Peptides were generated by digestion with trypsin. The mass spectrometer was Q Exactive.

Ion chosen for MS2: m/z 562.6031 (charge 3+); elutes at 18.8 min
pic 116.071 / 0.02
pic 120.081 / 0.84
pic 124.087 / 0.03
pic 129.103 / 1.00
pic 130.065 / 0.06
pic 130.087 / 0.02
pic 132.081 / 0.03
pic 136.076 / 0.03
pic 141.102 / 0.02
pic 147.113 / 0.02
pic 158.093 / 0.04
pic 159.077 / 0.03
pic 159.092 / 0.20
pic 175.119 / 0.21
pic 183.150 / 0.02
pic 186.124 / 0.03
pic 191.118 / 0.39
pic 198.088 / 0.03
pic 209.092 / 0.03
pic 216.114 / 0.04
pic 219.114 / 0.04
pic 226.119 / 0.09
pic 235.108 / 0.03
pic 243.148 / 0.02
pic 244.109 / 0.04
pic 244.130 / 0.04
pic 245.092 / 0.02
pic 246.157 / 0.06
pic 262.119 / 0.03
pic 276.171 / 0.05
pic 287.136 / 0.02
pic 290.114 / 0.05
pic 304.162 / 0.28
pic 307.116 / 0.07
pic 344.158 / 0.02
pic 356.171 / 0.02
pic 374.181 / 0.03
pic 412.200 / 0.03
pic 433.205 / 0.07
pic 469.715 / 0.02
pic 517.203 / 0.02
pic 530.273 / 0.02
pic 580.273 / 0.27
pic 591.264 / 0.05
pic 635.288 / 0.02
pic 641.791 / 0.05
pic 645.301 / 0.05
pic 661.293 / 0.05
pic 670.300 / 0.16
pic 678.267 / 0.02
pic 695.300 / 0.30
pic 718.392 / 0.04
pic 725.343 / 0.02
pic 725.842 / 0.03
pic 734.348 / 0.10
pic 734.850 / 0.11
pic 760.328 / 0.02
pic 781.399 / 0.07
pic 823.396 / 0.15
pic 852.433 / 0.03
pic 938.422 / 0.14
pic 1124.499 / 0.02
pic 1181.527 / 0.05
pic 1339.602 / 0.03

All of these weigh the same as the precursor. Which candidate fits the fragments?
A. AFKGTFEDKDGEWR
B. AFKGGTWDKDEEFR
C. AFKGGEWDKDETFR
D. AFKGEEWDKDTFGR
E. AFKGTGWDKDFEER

Candidate E, AFKGTGWDKDFEER. b and y ions that find a matching peak: 9 for A, 14 for B, 6 for C, 6 for D and 17 for E.

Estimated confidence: 0.99
Identified fragments: 175.119 [y1], 304.162 [y2], 433.205 [y3], 580.273 [y4], 695.300 [y5], 823.396 [y6], 412.200 [y6++], 938.422 [y7], 469.715 [y7++], 1124.499 [y8], 1181.527 [y9], 591.264 [y9++], 641.791 [y10++], 1339.602 [y11], 670.300 [y11++], 734.348 [y12++], 219.114 [b2], 158.093 [y1-NH3], 287.136 [y2-NH3], 678.267 [y5-NH3], 661.293 [y11-H2O++], 725.343 [y12-H2O++], 725.842 [y12-NH3++], 191.118 [a2], 159.077 [internal-GT], 186.124 [internal-KG], 216.114 [internal-GW-CO], 244.109 [internal-GW], 244.130 [internal-DK], 276.171 [internal-FK], 120.081 [imm. F], 159.092 [imm. W], 734.850 [y12++ isotope]